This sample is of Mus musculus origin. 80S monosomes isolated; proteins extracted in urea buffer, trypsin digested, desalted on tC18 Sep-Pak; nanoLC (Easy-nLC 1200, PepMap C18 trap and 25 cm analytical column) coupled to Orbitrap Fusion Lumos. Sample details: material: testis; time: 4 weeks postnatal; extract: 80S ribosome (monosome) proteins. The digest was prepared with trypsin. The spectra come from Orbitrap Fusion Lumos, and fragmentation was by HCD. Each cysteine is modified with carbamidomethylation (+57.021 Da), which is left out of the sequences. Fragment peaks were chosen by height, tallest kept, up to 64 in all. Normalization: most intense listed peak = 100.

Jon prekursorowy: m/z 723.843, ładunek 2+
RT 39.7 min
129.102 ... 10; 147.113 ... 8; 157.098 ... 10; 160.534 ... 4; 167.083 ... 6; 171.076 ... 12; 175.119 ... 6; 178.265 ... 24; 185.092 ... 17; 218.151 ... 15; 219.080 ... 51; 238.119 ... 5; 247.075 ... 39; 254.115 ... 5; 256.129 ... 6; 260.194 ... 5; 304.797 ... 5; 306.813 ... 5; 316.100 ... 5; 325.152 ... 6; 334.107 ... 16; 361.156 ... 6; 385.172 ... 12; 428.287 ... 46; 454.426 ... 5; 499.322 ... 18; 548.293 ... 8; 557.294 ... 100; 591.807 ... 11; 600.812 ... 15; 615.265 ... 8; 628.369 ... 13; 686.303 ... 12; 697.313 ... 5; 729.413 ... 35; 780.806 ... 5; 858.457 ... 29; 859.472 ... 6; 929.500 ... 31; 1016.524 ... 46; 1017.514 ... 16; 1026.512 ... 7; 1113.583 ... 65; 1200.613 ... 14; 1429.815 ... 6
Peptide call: DMSPSAETEAPLAK
How sure: 0.99
Modifications: none | Cleavages seen: 11 of 13 | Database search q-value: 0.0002 | Protein match: Microtubule-associated protein 4 (Map4, P27546) | Taxon: Mus musculus | Residues the ladder does not order: D1-M2, P11-L12
Peak identities:
y11^2: 557.294
y11: 1113.583
a2: 219.080
y4: 428.287
y10: 1016.524
b2: 247.075
y7: 729.413
y9: 929.500
y8: 858.457
y5: 499.322
int. SP: 185.092
b3: 334.107
y12^2: 600.812
y2: 218.151
y12: 1200.613
y6: 628.369
int. PSAE: 385.172
y12-18^2: 591.807
y1-18: 129.102
int. SP-28: 157.098
y11-18^2: 548.293
y1: 147.113
int. PSAETE: 615.265
int. PSA: 256.129
int. SP-18: 167.083
int. PSA-18: 238.119
b3-18: 316.100